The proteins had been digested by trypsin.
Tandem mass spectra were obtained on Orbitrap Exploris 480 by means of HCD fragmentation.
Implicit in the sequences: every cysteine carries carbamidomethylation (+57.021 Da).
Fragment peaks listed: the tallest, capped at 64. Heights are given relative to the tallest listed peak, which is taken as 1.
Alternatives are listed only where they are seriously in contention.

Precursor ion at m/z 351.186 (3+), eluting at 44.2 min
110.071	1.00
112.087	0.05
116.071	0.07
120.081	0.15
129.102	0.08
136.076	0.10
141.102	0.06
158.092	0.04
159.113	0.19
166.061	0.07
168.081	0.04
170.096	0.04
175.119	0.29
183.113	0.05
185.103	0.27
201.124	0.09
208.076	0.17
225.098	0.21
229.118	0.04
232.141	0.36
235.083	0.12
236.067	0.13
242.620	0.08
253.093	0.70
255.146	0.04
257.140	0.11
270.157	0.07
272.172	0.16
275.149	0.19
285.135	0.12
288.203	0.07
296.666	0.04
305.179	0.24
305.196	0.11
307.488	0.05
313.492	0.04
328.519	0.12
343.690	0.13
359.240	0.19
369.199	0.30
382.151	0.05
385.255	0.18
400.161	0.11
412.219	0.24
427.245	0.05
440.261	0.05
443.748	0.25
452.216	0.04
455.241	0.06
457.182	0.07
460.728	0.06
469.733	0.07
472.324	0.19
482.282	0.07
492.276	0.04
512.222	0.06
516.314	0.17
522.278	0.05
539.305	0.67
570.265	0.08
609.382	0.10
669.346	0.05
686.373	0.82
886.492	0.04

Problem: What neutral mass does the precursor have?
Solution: 1050.536 Da, from (m/z − 1.00728) × 3.

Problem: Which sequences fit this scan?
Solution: IDHFGLHGR
Estimated confidence: near certain
Alternatives: none

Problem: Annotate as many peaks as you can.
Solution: 175.119 [y1], 232.141 [y2], 369.199 [y3], 185.103 [y3^2], 482.282 [y4], 539.305 [y5], 270.157 [y5^2], 686.373 [y6], 343.690 [y6^2], 412.219 [y7^2], 275.149 [y7^3], 469.733 [y8^2], 313.492 [y8^3], 229.118 [b2], 570.265 [b5], 158.092 [y1-NH3], 522.278 [y5-NH3], 669.346 [y6-NH3], 460.728 [y8-H2O^2], 201.124 [a2], 225.098 [int(DH-CO)], 253.093 [int(DH)], 257.140 [int(HF-CO)], 285.135 [int(HF)], 400.161 [int(DHF)], 455.241 [int(HFGL)], 457.182 [int(DHFG)], 110.071 [imm H], 112.087 [imm R-NH3], 120.081 [imm F]